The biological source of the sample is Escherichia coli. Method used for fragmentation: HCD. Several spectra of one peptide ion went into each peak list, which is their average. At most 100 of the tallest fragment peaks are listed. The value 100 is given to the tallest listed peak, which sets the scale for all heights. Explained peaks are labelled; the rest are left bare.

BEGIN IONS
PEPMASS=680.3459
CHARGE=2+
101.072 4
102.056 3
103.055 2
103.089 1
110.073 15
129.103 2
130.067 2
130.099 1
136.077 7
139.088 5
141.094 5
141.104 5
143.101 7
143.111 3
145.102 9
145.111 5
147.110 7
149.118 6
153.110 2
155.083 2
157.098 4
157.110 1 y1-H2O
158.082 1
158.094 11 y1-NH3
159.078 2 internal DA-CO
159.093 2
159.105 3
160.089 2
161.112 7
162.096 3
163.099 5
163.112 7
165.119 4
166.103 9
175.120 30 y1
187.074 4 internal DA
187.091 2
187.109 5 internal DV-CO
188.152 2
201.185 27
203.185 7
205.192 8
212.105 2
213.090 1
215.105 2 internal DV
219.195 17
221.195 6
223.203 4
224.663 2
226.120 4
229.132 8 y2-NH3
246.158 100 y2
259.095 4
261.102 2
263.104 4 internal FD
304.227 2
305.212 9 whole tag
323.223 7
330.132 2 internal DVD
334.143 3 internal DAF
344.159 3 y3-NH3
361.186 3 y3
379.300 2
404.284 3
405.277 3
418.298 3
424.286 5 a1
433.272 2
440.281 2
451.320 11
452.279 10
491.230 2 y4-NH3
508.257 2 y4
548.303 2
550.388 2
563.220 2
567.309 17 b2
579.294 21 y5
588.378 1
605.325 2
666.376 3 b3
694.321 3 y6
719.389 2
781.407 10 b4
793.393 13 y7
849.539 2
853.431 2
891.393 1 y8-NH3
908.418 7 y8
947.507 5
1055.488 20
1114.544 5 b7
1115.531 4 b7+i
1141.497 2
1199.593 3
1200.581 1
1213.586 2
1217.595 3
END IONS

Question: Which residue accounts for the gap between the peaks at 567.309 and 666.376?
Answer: The gap equals 99.067 and corresponds to valine (V), which has a residue mass of 99.068.

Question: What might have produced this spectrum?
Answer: (itraq8)-FDVDAFDAR (0.99)

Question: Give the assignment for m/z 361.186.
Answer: It is y3 at m/z 361.186: the last 3 residues (DAR), charge 1+.

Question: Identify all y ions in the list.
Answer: y1, y2, y3, y4, y5, y6, y7 and y8.

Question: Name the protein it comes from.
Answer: Peptidase T (pepT, P29745), residues 182 to 190.